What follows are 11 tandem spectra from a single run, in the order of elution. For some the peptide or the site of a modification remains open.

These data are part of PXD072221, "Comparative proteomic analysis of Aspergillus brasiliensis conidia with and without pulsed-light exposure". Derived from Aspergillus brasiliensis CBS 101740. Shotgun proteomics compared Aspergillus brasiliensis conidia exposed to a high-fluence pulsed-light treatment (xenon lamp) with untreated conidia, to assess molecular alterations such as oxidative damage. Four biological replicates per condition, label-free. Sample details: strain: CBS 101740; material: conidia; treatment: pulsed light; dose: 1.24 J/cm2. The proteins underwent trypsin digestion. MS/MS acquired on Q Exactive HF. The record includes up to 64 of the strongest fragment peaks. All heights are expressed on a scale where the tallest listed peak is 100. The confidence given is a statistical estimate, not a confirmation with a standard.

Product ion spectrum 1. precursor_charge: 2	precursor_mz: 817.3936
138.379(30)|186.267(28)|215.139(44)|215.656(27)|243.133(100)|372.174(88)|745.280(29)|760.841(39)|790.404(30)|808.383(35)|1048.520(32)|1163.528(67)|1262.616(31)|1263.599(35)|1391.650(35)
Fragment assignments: 1048.52: y8, 1163.53: y9 +D, 1262.62: y10 +V, 1391.65: y11 +E, 760.84: y12^2 +E, 243.13: b2 +IE, 372.17: b3 +E, 215.14: a2, 808.38: prec-H2O^2
Proposed peptides:
#1 IEEVDEEEEKKEK (strong)
Mods: none | Share of listed intensity explained: 72% | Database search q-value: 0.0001 | Taxon: Aspergillus brasiliensis

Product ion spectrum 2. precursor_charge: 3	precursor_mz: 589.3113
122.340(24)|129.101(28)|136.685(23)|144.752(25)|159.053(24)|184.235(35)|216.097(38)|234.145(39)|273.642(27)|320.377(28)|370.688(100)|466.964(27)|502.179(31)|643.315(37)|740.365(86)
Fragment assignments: 643.32: y5, 740.37: y6 +P, 370.69: y6^2
Proposed peptides:
#1 NKIQDKEGIPPDQQR (weak)

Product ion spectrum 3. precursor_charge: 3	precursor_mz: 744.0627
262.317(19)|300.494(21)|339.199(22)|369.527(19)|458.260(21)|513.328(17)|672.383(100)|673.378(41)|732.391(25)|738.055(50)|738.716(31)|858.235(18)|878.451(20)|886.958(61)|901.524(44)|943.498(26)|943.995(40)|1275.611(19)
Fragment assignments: 672.38: y5, 901.52: y7 +TK, 886.96: y14^2, 943.50: y15^2 +I, 458.26: b4, 878.45: y14-NH3^2, 738.06: prec-H2O^3, 944.00: y15^2 M+1
Proposed peptides:
#1 ESKIEEEELNKTKPIWTR (weak)

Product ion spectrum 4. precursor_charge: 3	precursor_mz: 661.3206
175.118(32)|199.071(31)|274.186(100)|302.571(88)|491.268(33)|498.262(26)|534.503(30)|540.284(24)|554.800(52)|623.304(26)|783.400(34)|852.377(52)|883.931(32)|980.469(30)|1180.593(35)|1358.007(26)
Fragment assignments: 175.12: y1 +R, 274.19: y2 +V, 852.38: y7, 980.47: y8 +K, 1180.59: y10 +VT, 883.93: y16^2, 199.07: b2-NH3
Proposed peptides:
#1 TNDSGDLVVTKGDQYDVR (strong)
Mods: none | Share of listed intensity explained: 48% | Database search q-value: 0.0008 | Taxon: Aspergillus brasiliensis

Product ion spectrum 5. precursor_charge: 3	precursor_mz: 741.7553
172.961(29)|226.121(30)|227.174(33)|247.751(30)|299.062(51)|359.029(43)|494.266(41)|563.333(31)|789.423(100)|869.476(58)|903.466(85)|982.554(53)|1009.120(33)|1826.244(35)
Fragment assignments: 563.33: y4, 789.42: y6 +PE, 903.47: y7 +N, 869.48: b7, 982.55: b8 +L
Proposed peptides:
#1 ELREVIELPLKNPELFQR (strong)
Mods: none | Share of listed intensity explained: 50% | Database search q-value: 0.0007 | Taxon: Aspergillus brasiliensis

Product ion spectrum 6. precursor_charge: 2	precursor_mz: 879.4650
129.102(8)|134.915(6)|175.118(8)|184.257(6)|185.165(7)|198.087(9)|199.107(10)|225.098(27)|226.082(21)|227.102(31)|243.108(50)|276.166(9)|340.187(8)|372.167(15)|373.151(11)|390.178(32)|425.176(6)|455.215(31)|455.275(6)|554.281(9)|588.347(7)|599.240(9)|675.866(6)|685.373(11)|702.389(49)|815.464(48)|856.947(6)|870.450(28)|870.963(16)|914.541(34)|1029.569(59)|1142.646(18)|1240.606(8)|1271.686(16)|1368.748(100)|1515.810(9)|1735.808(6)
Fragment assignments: 175.12: y1 +R, 276.17: y2 +T, 588.35: y5 +NVV, 702.39: y7 +GG, 815.46: y8 +I, 914.54: y9 +V, 1029.57: y10 +D, 1142.65: y11 +I, 1271.69: y12 +E, 1368.75: y13 +P, 1515.81: y14 +F, 243.11: b2 +QN, 390.18: b3 +F, 675.87: y13-H2O^2, 225.10: b2-H2O, 226.08: b2-NH3, 372.17: b3-H2O, 373.15: b3-NH3, 599.24: b5-NH3, 870.45: prec-H2O^2, 199.11: int. PE-CO, 227.10: int. PE, 340.19: int. PEI, 455.22: int. PEID, 554.28: int. PEIDV
Proposed peptides:
#1 QNFPEIDVIGGNVVTR (very strong)
Mods: none | Share of listed intensity explained: 87% | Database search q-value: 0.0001 | Taxon: Aspergillus brasiliensis

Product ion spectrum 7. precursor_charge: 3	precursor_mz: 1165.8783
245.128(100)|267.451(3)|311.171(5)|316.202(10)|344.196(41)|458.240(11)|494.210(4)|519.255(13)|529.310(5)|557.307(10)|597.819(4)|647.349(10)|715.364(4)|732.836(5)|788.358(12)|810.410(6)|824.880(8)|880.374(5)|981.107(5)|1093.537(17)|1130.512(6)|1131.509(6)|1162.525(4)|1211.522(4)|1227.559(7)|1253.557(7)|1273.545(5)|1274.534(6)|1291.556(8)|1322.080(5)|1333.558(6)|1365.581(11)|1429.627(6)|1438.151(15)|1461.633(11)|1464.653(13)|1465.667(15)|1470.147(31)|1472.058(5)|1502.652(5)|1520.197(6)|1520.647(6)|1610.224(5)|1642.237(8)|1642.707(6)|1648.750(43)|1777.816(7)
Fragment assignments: 519.26: y4, 647.35: y5 +K, 810.41: y6 +Y, 1093.54: y8 +PW, 1253.56: y9 +C[Carbamidomethyl], 1464.65: y11 +PN, 732.84: y11^2, 1648.75: y13 +PS, 824.88: y13^2, 1777.82: y14 +E, 1162.53: y19^2, 1470.15: y25^2, 311.17: b3 +NVP, 458.24: b4 +F, 557.31: b5 +V, 1130.51: y19-CH4SO^2, 1438.15: y25-CH4SO^2, 1461.63: y25-NH3^2, 529.31: a5, 344.20: int. VPF, 1465.67: y11 M+1
Proposed peptides:
#1 NVPFVPISGFNGDNM[Oxidation]LEPSPNC[Carbamidomethyl]PWYKGWEK (strong)
Mods: oxidation on M15 and carbamidomethylation on C22 | Share of listed intensity explained: 53% | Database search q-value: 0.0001 | Taxon: Aspergillus brasiliensis

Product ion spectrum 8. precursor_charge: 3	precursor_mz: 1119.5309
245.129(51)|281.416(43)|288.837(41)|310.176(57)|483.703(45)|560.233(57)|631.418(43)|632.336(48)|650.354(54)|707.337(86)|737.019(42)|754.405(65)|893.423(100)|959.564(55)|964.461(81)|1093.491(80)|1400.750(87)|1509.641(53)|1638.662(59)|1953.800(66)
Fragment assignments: 310.18: y2 +YK, 707.34: y5 +SYF, 893.42: y6 +W, 964.46: y7 +A, 1093.49: y8 +E, 1509.64: y11 +DDW, 1638.66: y12 +E, 1953.80: y15 +PFA, 650.35: b6, 959.56: b9 +PIV, 632.34: b6-H2O, 245.13: int. PF, 560.23: int. PFAED
Proposed peptides:
#1 SLASKYPIVSIEDPFAEDDWEAWSYFYK (strong)
Mods: none | Share of listed intensity explained: 70% | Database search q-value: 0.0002 | Taxon: Aspergillus brasiliensis

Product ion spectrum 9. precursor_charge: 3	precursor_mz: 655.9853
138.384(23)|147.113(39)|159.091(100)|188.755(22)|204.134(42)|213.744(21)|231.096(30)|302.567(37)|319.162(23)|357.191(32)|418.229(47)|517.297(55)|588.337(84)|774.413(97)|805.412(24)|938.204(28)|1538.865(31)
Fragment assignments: 147.11: y1 +K, 204.13: y2 +G, 319.16: y3 +D, 418.23: y4 +V, 517.30: y5 +V, 588.34: y6 +A, 774.41: y7 +W, 231.10: int. TE, 357.19: int. VWA, 159.09: Imm-W
Proposed peptides:
#1 EFTENLTEEVWAVVDGK (strong)
Mods: none | Share of listed intensity explained: 75% | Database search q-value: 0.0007 | Taxon: Aspergillus brasiliensis

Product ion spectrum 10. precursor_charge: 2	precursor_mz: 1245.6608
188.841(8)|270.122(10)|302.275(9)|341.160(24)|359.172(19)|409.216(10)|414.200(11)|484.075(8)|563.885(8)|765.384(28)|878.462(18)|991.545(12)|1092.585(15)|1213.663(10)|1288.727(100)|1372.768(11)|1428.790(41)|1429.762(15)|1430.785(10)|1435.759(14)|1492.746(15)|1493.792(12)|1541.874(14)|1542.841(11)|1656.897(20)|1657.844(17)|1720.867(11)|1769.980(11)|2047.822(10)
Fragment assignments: 409.22: y3 +FSR, 765.38: y7, 878.46: y8 +I, 991.55: y9 +L, 1092.59: y10 +T, 1288.73: y12 +PV, 1435.76: y13 +M[Oxidation], 1492.75: y14 +G, 1720.87: y16 +DL, 359.17: b3 +WTA, 270.12: b2-H2O, 341.16: b3-H2O
Proposed peptides:
#1 WTAINALDLGM[Oxidation]PVTLIGEAVFSR (strong)
Mods: oxidation on M11 | Share of listed intensity explained: 55% | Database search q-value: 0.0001 | Taxon: Aspergillus brasiliensis

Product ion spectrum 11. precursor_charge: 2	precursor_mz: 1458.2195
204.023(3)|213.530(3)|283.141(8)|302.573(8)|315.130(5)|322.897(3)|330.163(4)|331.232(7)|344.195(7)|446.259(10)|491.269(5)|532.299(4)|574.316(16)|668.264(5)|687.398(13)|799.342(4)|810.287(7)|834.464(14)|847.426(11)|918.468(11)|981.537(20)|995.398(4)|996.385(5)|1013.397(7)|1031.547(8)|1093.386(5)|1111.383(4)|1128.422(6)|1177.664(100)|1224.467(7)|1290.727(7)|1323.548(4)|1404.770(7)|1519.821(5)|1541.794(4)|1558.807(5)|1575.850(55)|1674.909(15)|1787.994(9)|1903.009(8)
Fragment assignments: 331.23: y3 +AIK, 446.26: y4 +D, 574.32: y5 +Q, 687.40: y6 +I, 834.46: y7 +F, 981.54: y8 +F, 1177.66: y10 +PV, 1290.73: y11 +I, 1404.77: y12 +N, 1575.85: y14 +GN, 1674.91: y15 +V, 1787.99: y16 +L, 1903.01: y17 +D, 1013.40: b8, 1128.42: b9 +D, 1558.81: y14-NH3, 810.29: b7-NH3, 995.40: b8-H2O, 996.39: b8-NH3, 1111.38: b9-NH3, 1224.47: b10-NH3, 1323.55: b11-NH3, 283.14: a2, 315.13: int. QDA, 344.20: int. PVF
Proposed peptides:
#1 FYTDEGNWDLVGNNIPVFFIQDAIK (very strong)
Mods: none | Share of listed intensity explained: 81% | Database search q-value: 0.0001 | Taxon: Aspergillus brasiliensis